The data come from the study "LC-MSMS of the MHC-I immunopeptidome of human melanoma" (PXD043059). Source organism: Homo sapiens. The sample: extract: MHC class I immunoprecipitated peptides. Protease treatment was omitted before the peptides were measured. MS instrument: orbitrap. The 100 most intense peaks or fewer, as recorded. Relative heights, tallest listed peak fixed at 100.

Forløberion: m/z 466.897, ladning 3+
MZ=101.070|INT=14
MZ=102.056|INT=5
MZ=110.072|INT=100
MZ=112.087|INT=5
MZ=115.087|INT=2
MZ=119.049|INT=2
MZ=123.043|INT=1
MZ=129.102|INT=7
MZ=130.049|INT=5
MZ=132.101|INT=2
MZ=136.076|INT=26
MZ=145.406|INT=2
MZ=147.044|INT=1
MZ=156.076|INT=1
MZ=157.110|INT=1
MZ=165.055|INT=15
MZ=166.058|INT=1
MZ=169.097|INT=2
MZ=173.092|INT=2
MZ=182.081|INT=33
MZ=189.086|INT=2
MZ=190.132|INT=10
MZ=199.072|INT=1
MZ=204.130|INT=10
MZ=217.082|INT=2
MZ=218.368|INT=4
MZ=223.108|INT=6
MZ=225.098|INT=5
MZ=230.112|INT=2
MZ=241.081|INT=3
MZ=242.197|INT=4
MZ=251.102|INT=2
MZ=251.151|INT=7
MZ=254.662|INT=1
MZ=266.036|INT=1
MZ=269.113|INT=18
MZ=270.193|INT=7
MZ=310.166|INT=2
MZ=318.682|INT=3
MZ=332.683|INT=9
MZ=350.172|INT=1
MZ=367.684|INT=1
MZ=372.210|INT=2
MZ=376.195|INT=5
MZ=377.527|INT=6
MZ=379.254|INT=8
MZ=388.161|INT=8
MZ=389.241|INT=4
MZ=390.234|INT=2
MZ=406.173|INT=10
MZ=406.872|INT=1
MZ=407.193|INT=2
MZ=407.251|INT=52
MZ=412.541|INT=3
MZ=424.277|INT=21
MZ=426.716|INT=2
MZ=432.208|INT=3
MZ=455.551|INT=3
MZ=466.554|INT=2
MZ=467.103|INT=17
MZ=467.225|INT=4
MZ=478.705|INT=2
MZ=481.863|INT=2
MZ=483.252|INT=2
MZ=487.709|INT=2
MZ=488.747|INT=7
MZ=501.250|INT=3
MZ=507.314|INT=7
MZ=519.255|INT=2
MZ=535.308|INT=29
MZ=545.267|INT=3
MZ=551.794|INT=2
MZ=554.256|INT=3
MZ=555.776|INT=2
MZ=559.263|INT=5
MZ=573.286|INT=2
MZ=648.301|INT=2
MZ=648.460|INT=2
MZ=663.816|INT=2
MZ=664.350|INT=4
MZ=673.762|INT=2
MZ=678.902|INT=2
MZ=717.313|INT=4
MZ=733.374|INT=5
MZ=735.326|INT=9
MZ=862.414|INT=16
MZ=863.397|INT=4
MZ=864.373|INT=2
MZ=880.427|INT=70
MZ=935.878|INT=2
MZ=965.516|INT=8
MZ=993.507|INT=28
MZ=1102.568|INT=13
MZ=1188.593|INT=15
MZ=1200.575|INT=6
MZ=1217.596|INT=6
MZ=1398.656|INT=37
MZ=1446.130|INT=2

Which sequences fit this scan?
{"RIHQESELHSY": "99%"}

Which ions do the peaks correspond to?
101.07 = immonium Q, 102.06 = immonium E, 110.07 = immonium H, 112.09 = immonium R-NH3, 136.08 = immonium Y, 182.08 = y1+, 189.09 = internal ES-CO, 199.07 = internal ES-H2O, 204.13 = b3++, 217.08 = internal ES, 225.10 = internal HS, 242.20 = a2+, 251.10 = y2-H2O+, 251.15 = internal IH, 269.11 = y2+, 270.19 = b2+, 332.68 = b5++, 367.68 = b6-NH3++, 376.20 = b6++, 379.25 = a3+, 388.16 = y3-H2O+, 389.24 = b3-H2O+, 406.17 = y3+, 407.25 = b3+, 432.21 = b7-NH3++, 467.23 = internal SELH, 487.71 = y8-H2O++, 488.75 = b8-NH3++, 501.25 = y4-H2O+, 507.31 = a4+, 519.26 = y4+, 535.31 = b4+, 648.30 = y5+, 664.35 = b5+, 717.31 = y6-H2O+, 733.37 = b6-H2O+, 735.33 = y6+, 862.41 = b7-H2O+, 863.40 = b7-NH3+, 864.37 = y7+, 880.43 = b7+, 965.52 = a8+, 993.51 = b8+, 1200.58 = b10-NH3+, 1217.60 = b10+

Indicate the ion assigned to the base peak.
The peak at m/z 110.072 is assigned to immonium H, which represents the immonium ion of histidine.

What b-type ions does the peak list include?
b2, b3, b4, b5, b6, b7, b8 and b10.

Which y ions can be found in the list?
y1, y2, y3, y4, y5, y6 and y7.